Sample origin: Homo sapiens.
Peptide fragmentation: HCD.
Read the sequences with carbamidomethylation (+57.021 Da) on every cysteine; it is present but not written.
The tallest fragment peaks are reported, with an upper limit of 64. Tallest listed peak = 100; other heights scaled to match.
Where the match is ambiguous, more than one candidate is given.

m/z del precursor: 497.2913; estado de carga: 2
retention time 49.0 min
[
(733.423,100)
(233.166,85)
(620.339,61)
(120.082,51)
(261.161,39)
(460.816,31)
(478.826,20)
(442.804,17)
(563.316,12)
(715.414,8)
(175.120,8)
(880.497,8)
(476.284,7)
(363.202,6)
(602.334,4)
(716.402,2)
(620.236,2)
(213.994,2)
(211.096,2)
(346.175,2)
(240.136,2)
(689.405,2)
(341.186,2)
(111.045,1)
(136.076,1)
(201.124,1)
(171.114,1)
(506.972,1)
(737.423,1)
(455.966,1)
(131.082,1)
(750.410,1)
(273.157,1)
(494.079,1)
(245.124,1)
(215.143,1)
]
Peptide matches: {"LFLGSLTSR": "almost certain, 99%"}
Monoisotopic mass: 992.5655 Da
Precursor mass error: +2.6 ppm
Intensity explained: 82%
Bond coverage: 7 of 8
Taxon: Homo sapiens
Observed mass: 992.568 Da
Matched peaks: 120.082 (F immonium) | 171.114 (int LG) | 175.120 (y1) | 201.124 (int SL) | 233.166 (a2) | 245.124 (y2-NH3) | 261.161 (b2) | 273.157 (y5-H2O++) | 346.175 (y3-NH3) | 363.202 (y3) | 476.284 (y4) | 563.316 (y5) | 602.334 (y6-H2O) | 620.339 (y6) | 715.414 (y7-H2O) | 716.402 (y7-NH3) | 733.423 (y7) | 880.497 (y8)